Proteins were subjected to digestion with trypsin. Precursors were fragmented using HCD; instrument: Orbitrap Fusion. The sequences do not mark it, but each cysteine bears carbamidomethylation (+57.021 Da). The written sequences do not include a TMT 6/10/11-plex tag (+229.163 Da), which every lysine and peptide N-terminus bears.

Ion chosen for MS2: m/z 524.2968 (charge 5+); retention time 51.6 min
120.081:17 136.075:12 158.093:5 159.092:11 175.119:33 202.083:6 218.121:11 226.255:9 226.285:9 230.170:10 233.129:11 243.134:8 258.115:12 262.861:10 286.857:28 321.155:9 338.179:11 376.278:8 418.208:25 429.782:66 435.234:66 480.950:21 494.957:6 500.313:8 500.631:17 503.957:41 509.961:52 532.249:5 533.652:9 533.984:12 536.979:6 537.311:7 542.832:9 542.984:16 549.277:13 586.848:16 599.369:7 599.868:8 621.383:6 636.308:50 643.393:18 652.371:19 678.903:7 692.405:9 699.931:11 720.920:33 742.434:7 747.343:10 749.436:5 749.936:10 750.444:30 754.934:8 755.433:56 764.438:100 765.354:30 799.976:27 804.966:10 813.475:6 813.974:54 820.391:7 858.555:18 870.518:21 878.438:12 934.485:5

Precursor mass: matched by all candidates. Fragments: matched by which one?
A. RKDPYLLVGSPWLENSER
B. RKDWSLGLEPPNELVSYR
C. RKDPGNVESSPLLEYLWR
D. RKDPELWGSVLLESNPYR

D, peptide RKDPELWGSVLLESNPYR. The b and y ion matches total 4 for A, 5 for B, 4 for C and 21 for D.

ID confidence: 99%
Interpreted peaks: 136.075 (immonium Y), 158.093 (y1-NH3), 159.092 (immonium W), 175.119 (y1), 202.083 (SN internal), 218.121 (y3++), 230.170 (whole tag), 243.134 (EL internal), 286.857 (b3+++), 321.155 (y2-NH3), 338.179 (y2), 418.208 (y3-NH3), 429.782 (b3++), 435.234 (y3), 480.950 (b8+++), 509.961 (b9+++), 532.249 (y4-NH3), 542.832 (b5++), 542.984 (b10+++), 549.277 (y4), 599.369 (b6++), 599.868 (b6++ 13C), 636.308 (y5), 692.405 (b7++), 720.920 (b8++), 747.343 (y6-H2O), 755.433 (b9-H2O++), 764.438 (b9++), 765.354 (y6), 804.966 (b10-H2O++), 813.974 (b10++), 858.555 (b3), 870.518 (b11++), 878.438 (y7)